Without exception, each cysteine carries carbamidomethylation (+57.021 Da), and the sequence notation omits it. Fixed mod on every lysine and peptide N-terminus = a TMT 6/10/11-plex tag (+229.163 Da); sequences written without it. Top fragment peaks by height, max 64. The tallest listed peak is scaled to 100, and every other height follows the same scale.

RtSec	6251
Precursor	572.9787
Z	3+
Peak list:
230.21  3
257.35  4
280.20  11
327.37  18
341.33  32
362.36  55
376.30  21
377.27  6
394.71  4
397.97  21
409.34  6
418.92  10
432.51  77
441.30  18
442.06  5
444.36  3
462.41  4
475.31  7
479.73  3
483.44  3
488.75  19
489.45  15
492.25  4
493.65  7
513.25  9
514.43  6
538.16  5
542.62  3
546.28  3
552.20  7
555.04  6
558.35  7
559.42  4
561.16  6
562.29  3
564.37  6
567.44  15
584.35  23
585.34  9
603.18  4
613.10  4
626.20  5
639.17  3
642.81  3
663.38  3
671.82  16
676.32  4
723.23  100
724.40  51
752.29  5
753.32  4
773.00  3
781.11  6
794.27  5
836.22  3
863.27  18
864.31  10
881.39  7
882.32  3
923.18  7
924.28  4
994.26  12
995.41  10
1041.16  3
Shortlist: {"APWPLSLPGCPHR": "99%"}
Calculated monoisotopic mass: 1715.9133 Da
Precursor mass error: +0.6 ppm
Cleavages seen: 7 of 12
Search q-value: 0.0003
Organism: Homo sapiens
Observed mass: 1715.914 Da
Fragment annotation: {"b4²⁺": 341.33, "y6²⁺": 362.36, "b2": 397.97, "y7²⁺": 418.92, "b6-H2O²⁺": 432.51, "b6²⁺": 441.30, "b7-H2O²⁺": 488.75, "b8²⁺": 546.28, "y10²⁺": 567.44, "b3": 584.35, "b3 13C": 585.34, "y5": 626.20, "y6": 723.23, "y6 13C": 724.40, "b5": 794.27, "y7": 836.22, "b6-H2O": 863.27, "b6-H2O 13C": 864.31, "b6": 881.39, "b6 13C": 882.32, "y8": 923.18, "y8 13C": 924.28, "b7": 994.26}

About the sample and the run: Derived from Homo sapiens. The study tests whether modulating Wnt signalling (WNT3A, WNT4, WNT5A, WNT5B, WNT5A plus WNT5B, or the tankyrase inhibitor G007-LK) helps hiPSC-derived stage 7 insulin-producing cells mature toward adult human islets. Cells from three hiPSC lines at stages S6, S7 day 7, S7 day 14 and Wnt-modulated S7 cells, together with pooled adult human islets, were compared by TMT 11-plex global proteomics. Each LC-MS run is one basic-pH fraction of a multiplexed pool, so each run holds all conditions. Sample conditions: run type: fraction series; material: hiPSC-derived pancreatic endocrine cells and adult pancreatic islets (mixed in TMT pool); extract: basic pH reversed-phase peptide fraction. Digestion: trypsin. Instrument: Orbitrap Fusion, CID. MS2 resolution: low (0.5 m/z tolerance).